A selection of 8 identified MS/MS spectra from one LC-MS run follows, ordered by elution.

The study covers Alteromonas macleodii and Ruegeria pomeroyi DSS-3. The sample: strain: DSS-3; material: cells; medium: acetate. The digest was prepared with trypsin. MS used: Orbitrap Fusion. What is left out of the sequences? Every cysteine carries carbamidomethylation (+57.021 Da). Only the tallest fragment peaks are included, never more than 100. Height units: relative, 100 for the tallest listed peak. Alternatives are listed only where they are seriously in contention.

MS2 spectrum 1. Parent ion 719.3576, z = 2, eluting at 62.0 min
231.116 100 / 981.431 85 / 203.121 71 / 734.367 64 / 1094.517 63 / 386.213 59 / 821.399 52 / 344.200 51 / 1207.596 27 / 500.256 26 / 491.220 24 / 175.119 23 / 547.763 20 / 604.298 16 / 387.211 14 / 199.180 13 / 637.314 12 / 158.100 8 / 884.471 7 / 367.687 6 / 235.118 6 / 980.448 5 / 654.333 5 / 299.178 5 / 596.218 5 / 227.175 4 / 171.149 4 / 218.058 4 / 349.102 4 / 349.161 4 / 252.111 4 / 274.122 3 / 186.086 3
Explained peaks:
175.119 → y1
386.213 → y4
500.256 → y5
637.314 → y6
734.367 → y7
367.687 → y7^2+
821.399 → y8
981.431 → y9
491.220 → y9^2+
1094.517 → y10
547.763 → y10^2+
1207.596 → y11
604.298 → y11^2+
231.116 → b2
344.200 → b3
203.121 → a2
199.180 → int. IL-CO
227.175 → int. IL
235.118 → int. PH
252.111 → int. HN
274.122 → int. LC
349.161 → int. PHN
Peptide: MVILCSPHNPGGR, probability 0.99
Mods: only the fixed ones
Calculated monoisotopic mass: 1436.7017 Da
Precursor mass error: -0.7 ppm
Measured neutral mass: 1436.701 Da

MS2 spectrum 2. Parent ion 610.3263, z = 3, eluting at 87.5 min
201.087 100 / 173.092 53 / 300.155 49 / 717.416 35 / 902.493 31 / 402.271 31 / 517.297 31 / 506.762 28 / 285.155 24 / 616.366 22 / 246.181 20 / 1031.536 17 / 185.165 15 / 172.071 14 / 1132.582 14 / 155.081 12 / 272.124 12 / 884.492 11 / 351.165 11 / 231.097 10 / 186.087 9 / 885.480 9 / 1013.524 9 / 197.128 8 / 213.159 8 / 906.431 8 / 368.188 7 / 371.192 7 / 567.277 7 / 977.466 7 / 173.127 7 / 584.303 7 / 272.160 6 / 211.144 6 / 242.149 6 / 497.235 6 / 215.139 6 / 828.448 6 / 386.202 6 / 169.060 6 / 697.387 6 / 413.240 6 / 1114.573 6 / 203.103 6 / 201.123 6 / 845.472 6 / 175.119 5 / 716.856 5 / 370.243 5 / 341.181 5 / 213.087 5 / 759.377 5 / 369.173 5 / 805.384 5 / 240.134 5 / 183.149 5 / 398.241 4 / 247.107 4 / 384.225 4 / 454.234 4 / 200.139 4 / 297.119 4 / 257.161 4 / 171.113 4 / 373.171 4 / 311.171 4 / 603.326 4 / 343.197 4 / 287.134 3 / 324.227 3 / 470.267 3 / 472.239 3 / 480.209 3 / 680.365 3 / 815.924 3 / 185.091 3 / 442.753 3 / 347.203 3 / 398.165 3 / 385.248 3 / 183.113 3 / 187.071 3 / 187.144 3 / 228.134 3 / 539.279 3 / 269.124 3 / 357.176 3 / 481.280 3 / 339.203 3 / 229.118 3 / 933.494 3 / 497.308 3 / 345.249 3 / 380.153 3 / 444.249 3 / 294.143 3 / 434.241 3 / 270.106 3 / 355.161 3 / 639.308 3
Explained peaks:
246.181 → y2
345.249 → y3
173.127 → y3^2+
402.271 → y4
517.297 → y5
616.366 → y6
717.416 → y7
845.472 → y8
902.493 → y9
1031.536 → y10
1132.582 → y11
680.365 → y13^2+
201.087 → b2
300.155 → b3
413.240 → b4
584.303 → b6
697.387 → b7
385.248 → y4-NH3
828.448 → y8-NH3
1013.524 → y10-H2O
1114.573 → y11-H2O
567.277 → b6-NH3
173.092 → a2
272.160 → a3
169.060 → int. EG-H2O
171.113 → int. IG
172.071 → int. GN
183.113 → int. TV-H2O
185.165 → int. VI-CO
186.087 → int. GQ
187.071 → int. EG
187.144 → int. LT-CO
197.128 → int. LT-H2O
200.139 → int. NL-CO
201.123 → int. TV
203.103 → int. TE-CO
213.087 → int. TE-H2O
213.159 → int. VI
215.139 → int. LT
228.134 → int. NL
229.118 → int. EV
231.097 → int. TE
269.124 → int. GQT-H2O
272.124 → int. VDG
285.155 → int. IGN
287.134 → int. GQT
371.192 → int. VDGV
373.171 → int. TVDG
384.225 → int. VIGN
386.202 → int. GNLT
398.241 → int. IGNL
Peptide: AEVIGNLTEGQTVDGVVK, probability 0.99
Mods: none
Calculated monoisotopic mass: 1827.9578 Da
Precursor mass error: -0.4 ppm
Measured neutral mass: 1827.957 Da

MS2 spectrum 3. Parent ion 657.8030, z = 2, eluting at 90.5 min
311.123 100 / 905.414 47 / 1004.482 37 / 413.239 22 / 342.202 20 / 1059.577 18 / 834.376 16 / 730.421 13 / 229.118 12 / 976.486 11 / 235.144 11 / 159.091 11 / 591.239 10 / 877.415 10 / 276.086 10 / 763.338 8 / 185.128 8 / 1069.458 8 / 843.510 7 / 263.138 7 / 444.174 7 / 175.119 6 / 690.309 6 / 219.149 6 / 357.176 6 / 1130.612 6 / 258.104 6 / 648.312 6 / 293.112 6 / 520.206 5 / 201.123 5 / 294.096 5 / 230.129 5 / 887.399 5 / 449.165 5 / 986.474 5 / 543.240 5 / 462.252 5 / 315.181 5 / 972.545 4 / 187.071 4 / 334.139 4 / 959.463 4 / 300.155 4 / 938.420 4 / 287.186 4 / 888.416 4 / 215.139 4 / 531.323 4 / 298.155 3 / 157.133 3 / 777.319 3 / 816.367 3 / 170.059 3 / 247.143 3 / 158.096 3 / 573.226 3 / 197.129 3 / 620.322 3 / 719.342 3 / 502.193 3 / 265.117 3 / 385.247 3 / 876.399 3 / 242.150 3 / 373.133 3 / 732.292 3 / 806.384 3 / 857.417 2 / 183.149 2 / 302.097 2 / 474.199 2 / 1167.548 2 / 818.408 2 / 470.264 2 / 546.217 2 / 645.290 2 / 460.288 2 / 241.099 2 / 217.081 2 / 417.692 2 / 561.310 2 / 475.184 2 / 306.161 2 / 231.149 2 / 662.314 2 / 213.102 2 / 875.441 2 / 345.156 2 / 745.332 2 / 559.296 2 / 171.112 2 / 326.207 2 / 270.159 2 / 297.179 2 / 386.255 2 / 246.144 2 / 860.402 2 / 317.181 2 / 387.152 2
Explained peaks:
311.123 → y2
315.181 → b2
462.252 → b3
648.312 → b5
763.338 → b6
834.376 → b7
417.692 → b7^2+
905.414 → b8
1004.482 → b9
1167.548 → b10
293.112 → y2-H2O
298.155 → b2-NH3
745.332 → b6-H2O
816.367 → b7-H2O
887.399 → b8-H2O
986.474 → b9-H2O
287.186 → a2
620.322 → a5
806.384 → a7
877.415 → a8
976.486 → a9
171.112 → int. AV
187.071 → int. GE
235.144 → int. VY-CO
242.150 → int. AAV
263.138 → int. VY
302.097 → int. GED
334.139 → int. FGE
357.176 → int. DAAV
373.133 → int. GEDA
387.152 → int. EDAA
449.165 → int. FGED
159.091 → immonium W
Peptide: KWFGEDAAVYE, probability 0.99
Mods: none
Calculated monoisotopic mass: 1313.5928 Da
Precursor mass error: -1.0 ppm
Measured neutral mass: 1313.591 Da

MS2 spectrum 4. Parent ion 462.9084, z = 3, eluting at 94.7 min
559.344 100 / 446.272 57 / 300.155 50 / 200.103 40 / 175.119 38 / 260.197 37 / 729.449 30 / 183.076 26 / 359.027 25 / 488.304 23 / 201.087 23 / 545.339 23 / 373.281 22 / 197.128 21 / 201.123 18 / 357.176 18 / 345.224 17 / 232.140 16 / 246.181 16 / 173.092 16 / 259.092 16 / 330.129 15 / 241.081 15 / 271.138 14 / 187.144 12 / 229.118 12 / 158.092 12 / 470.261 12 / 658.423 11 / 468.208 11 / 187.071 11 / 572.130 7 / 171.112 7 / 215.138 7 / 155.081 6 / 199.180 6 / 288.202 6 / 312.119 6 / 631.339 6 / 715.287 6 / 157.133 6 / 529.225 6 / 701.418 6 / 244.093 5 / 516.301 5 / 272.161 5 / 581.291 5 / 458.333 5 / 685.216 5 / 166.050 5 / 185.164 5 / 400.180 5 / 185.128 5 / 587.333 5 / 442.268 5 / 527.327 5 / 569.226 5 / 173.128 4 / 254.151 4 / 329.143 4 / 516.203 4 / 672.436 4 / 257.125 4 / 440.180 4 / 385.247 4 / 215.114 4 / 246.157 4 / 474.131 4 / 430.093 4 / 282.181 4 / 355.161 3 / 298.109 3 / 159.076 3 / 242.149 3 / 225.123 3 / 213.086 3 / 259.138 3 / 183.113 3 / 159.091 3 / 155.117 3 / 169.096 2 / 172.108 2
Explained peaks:
260.197 → y2
373.281 → y3
187.144 → y3^2+
488.304 → y4
559.344 → y5
729.449 → y7
200.103 → b2
271.138 → b3
400.180 → b4
529.225 → b5
715.287 → b7
183.076 → b2-NH3
172.108 → a2
242.149 → int. GIA
300.155 → int. EGI
312.119 → int. AEE-H2O
329.143 → int. QAE
330.129 → int. AEE
357.176 → int. GIAD
Peptide: AQAEEEGIADILK, probability 0.99
Mods: none
Calculated monoisotopic mass: 1385.7038 Da
Precursor mass error: -0.3 ppm
Measured neutral mass: 1385.703 Da

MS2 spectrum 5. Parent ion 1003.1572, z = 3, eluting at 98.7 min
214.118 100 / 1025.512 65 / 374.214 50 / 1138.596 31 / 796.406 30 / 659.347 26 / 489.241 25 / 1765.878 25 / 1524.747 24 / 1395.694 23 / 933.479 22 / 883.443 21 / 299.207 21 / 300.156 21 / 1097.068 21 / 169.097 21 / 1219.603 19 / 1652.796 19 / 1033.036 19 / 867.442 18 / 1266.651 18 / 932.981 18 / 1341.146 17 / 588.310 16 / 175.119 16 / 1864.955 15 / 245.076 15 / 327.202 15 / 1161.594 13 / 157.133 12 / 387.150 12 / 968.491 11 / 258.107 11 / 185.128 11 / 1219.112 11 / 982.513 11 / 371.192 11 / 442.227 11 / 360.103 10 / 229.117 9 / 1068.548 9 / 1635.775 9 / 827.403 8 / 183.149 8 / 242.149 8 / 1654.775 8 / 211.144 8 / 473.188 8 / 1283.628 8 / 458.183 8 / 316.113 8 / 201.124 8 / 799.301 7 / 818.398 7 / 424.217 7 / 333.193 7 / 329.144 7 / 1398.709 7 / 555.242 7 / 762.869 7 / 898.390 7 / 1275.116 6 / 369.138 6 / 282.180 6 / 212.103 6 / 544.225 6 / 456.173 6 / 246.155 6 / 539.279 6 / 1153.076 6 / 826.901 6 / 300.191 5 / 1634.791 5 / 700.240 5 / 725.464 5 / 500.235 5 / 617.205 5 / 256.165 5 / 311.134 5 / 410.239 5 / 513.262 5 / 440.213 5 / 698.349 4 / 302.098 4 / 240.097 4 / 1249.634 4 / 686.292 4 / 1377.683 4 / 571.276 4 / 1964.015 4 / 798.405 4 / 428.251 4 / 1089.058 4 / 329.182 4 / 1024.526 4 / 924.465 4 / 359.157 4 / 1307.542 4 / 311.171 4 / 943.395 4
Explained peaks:
175.119 → y1
246.155 → y2
374.214 → y3
489.241 → y4
588.310 → y5
659.347 → y6
796.406 → y7
867.442 → y8
968.491 → y9
1025.512 → y10
513.262 → y10^2+
1138.596 → y11
1266.651 → y12
1395.694 → y13
698.349 → y13^2+
1524.747 → y14
762.869 → y14^2+
1652.796 → y15
826.901 → y15^2+
1765.878 → y16
883.443 → y16^2+
1864.955 → y17
932.981 → y17^2+
1964.015 → y18
982.513 → y18^2+
1033.036 → y19^2+
1068.548 → y20^2+
1097.068 → y21^2+
1161.594 → y22^2+
1219.112 → y23^2+
1283.628 → y24^2+
1341.146 → y25^2+
214.118 → b3
327.202 → b4
442.227 → b5
571.276 → b6
686.292 → b7
943.395 → b10
1249.634 → y12-NH3
1377.683 → y13-H2O
1634.791 → y15-H2O
1635.775 → y15-NH3
924.465 → y17-NH3^2+
1024.526 → y19-NH3^2+
1153.076 → y22-NH3^2+
1275.116 → y24-NH3^2+
424.217 → b5-H2O
299.207 → a4
157.133 → int. AL-CO
185.128 → int. AL
201.124 → int. TV
229.117 → int. LD
240.097 → int. QE-H2O
242.149 → int. LQ
245.076 → int. DE
256.165 → int. AAL
258.107 → int. QE
282.180 → int. TVV-H2O
300.156 → int. ALD
300.191 → int. TVV
302.098 → int. DEG
329.182 → int. GATV
359.157 → int. EGAT
360.103 → int. DED
369.138 → int. QEE-H2O
371.192 → int. LQE
387.150 → int. QEE
473.188 → int. LDED
500.235 → int. LQEE
827.403 → y15^2+ isotope
933.479 → y17^2+ isotope
Peptide: AAALDEDEGATVVLQEEQLGTAHAVDQAR, probability 0.99
Mods: none
Calculated monoisotopic mass: 3006.4530 Da
Precursor mass error: -1.1 ppm
Measured neutral mass: 3006.450 Da

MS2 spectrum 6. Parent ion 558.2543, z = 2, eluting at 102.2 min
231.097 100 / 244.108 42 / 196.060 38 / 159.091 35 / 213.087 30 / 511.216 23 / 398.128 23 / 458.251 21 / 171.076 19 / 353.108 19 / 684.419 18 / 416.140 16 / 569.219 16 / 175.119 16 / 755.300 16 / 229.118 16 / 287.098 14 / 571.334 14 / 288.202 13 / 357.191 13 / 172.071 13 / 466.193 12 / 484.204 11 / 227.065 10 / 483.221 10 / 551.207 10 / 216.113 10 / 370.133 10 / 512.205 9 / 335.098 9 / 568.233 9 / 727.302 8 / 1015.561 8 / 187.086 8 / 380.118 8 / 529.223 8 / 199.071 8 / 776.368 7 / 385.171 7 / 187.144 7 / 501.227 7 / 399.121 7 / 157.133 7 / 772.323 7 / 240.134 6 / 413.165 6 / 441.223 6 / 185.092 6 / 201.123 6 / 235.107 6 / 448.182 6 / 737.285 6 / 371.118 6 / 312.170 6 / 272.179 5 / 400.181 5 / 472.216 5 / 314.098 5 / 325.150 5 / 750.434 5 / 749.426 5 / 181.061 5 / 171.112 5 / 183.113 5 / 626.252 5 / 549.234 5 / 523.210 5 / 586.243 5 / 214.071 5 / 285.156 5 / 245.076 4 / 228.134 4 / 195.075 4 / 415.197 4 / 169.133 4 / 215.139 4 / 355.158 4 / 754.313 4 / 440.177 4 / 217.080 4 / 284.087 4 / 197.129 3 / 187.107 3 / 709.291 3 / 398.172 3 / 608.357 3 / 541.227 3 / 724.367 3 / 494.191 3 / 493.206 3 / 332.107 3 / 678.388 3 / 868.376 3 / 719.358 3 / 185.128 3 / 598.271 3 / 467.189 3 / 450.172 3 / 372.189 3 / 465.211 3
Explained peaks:
231.097 → y2
245.076 → b2
416.140 → b4
529.223 → b5
586.243 → b6
772.323 → b7
213.087 → y2-H2O
227.065 → b2-H2O
284.087 → b3-H2O
398.128 → b4-H2O
511.216 → b5-H2O
568.233 → b6-H2O
569.219 → b6-NH3
754.313 → b7-H2O
755.300 → b7-NH3
868.376 → b8-NH3
217.080 → a2
501.227 → a5
285.156 → int. GNI
287.098 → int. DGN
357.191 → int. IGW
400.181 → int. DGNI
415.197 → int. WID
472.216 → int. GWID
159.091 → immonium W
Peptide: EDGNIGWIDP, probability 0.99
Mods: none
Calculated monoisotopic mass: 1114.4931 Da
Precursor mass error: +0.8 ppm
Measured neutral mass: 1114.494 Da

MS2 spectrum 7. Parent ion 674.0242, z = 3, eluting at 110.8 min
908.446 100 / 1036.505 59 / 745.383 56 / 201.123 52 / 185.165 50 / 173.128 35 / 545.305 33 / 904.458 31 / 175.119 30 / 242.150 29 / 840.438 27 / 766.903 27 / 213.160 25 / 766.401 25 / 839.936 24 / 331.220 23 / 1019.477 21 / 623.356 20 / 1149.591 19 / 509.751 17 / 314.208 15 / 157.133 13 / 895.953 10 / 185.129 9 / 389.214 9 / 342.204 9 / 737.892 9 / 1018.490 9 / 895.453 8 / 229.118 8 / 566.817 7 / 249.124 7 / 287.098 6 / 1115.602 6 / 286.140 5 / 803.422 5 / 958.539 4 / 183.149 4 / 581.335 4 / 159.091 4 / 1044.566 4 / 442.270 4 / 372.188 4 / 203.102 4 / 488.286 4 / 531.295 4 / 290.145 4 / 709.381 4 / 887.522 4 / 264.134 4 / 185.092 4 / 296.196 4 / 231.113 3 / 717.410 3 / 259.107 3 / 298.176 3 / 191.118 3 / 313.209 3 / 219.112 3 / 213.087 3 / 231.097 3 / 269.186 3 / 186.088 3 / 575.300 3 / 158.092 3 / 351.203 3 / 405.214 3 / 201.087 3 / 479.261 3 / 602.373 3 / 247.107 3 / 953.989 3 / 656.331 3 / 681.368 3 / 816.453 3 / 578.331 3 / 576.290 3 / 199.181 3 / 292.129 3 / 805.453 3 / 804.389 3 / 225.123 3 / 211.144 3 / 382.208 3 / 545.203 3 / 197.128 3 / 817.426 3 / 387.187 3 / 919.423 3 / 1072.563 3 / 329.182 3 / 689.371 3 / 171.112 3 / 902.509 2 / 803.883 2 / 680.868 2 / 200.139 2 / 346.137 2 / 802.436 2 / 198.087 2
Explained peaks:
175.119 → y1
331.220 → y2
531.295 → y9^2+
566.817 → y10^2+
623.356 → y11^2+
680.868 → y12^2+
709.381 → y13^2+
737.892 → y14^2+
766.401 → y15^2+
839.936 → y16^2+
904.458 → y17^2+
953.989 → y18^2+
213.160 → b2
342.204 → b3
158.092 → y1-NH3
313.209 → y2-H2O
575.300 → y4-H2O
576.290 → y4-NH3
689.371 → y5-NH3
1044.566 → y9-NH3
1115.602 → y10-NH3
895.453 → y17-H2O^2+
185.165 → a2
314.208 → a3
186.088 → int. AGG
242.150 → int. IAG
286.140 → int. GDI
287.098 → int. GGGD
681.368 → y12^2+ isotope
766.903 → y15^2+ isotope
840.438 → y16^2+ isotope
895.953 → y17-H2O^2+ isotope
Peptide: LVEFGGGDIAGGQLLFDRR, probability 0.99
Mods: none
Calculated monoisotopic mass: 2019.0538 Da
Precursor mass error: -1.5 ppm
Measured neutral mass: 2019.051 Da
Probable second peptide in the scan: ALNTVIATEDGENLVQGFK (3+, m/z 673.68): b2 185.129, y3 351.203, y4 479.261, y5 578.331, y7 805.453

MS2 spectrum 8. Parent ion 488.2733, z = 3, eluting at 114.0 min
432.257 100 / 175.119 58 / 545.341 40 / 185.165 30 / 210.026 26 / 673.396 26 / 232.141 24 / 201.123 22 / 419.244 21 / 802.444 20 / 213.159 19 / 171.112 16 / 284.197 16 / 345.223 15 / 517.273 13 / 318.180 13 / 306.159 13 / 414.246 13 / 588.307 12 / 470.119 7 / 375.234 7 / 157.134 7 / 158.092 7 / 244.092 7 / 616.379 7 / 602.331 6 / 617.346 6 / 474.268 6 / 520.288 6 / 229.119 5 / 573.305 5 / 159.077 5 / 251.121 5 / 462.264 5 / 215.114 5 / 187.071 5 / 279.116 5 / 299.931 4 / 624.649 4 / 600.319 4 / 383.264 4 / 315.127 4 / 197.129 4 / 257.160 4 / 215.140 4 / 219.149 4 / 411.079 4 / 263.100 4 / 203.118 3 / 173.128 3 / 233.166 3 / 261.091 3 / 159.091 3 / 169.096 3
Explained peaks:
175.119 → y1
375.234 → y3
432.257 → y4
545.341 → y5
616.379 → y6
673.396 → y7
802.444 → y8
213.159 → b2
284.197 → b3
383.264 → b4
158.092 → y1-NH3
257.160 → y2-NH3
414.246 → y4-H2O
185.165 → a2
159.077 → int. GT
171.112 → int. VA
173.128 → int. TV-CO
187.071 → int. EG
201.123 → int. TV
251.121 → int. FM-CO
261.091 → int. ME
279.116 → int. FM
318.180 → int. AVF
Peptide: IVAVFMEGALGTVR, probability 0.99
Mods: none
Calculated monoisotopic mass: 1461.8014 Da
Precursor mass error: -2.3 ppm
Measured neutral mass: 1461.798 Da